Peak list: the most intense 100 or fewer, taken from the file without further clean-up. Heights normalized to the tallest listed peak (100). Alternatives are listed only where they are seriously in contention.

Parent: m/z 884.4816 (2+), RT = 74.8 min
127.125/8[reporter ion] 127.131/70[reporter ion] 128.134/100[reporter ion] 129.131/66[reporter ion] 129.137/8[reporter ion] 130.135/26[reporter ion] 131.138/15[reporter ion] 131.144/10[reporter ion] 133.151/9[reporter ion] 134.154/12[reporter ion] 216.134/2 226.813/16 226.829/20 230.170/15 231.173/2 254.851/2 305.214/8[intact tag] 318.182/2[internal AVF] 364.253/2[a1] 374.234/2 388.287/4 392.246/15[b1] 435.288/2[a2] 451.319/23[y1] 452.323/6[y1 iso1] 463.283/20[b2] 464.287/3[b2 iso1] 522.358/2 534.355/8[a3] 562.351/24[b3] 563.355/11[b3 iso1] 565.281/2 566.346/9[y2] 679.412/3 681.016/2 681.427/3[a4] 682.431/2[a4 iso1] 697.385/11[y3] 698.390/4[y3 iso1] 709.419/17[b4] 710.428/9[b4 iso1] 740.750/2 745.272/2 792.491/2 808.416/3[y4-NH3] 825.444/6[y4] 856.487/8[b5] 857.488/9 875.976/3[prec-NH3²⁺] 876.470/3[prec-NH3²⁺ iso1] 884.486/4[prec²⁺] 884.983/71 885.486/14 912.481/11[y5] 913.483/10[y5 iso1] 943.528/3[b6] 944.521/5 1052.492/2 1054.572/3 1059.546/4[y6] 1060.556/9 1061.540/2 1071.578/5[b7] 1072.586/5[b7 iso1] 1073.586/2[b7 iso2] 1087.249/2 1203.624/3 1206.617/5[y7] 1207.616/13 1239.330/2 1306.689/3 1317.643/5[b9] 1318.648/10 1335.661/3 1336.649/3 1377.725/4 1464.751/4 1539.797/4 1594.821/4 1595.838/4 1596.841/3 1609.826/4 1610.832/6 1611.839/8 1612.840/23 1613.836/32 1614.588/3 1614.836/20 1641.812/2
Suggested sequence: (tmtpro)-SAVFFSQMDK(tmtpro)
How sure: 99%
Alternative assignments: nothing close
Elemental formula: C68[13C]14H128N14[15N]4O22S | Intensity explained: 62% | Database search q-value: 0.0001 | Protein: Uncharacterized protein (Bd0496, Q6MQH1) | Organism: Bdellovibrio bacteriovorus | Measured neutral mass: 1766.949 Da | Order not shown by the fragments: none

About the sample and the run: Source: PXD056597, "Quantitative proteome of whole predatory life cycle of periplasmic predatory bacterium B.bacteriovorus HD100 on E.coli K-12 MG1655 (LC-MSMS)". Species of origin: Bdellovibrio bacteriovorus HD100. Sample details: strain: HD100 and K-12 MG1655; material: cell pellet; genotype: wild type; medium: Ca/HEPES buffer. Peptides were generated by digestion with trypsin. The instrument was Orbitrap Fusion Lumos.